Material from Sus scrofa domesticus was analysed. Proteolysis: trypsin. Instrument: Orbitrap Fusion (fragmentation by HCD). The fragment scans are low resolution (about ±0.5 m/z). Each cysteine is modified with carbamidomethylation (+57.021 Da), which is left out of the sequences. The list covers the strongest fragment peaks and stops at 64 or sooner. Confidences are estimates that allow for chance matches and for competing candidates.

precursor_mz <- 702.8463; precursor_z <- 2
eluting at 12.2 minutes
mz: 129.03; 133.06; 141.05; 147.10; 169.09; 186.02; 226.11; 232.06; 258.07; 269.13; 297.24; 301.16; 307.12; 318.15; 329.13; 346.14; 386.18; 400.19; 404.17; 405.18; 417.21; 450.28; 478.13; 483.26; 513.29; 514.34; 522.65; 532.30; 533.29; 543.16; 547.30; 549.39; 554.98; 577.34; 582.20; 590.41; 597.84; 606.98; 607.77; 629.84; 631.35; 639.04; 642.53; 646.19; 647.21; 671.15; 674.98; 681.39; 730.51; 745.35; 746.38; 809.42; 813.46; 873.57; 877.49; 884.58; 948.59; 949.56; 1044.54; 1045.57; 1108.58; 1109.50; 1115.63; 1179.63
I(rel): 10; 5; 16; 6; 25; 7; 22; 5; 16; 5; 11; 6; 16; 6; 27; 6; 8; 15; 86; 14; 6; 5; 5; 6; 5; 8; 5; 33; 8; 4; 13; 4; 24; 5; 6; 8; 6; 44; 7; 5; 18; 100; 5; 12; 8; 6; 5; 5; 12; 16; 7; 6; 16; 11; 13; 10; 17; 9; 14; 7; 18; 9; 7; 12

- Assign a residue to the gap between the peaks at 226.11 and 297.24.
  Difference 71.13, in line with alanine (A) (residue mass 71.04).

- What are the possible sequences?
  GAPACAM[Oxidation]VVKPCK
Confidence: secure

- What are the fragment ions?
  y1 (147.10) | y2 (307.12) | y3 (404.17) | y4 (532.30) | y5 (631.35) | y6 (730.51) | y7 (877.49) | y8 (948.59) | y9 (1108.58) | y9++ (554.98) | y10 (1179.63) | y10++ (590.41) | y11++ (639.04) | b2 (129.03) | b3 (226.11) | b4 (297.24) | y3-H2O (386.18) | y4-H2O (514.34) | a4 (269.13) | y3 isotope (405.18) | y4 isotope (533.29) | y8 isotope (949.56) | y9 isotope (1109.50)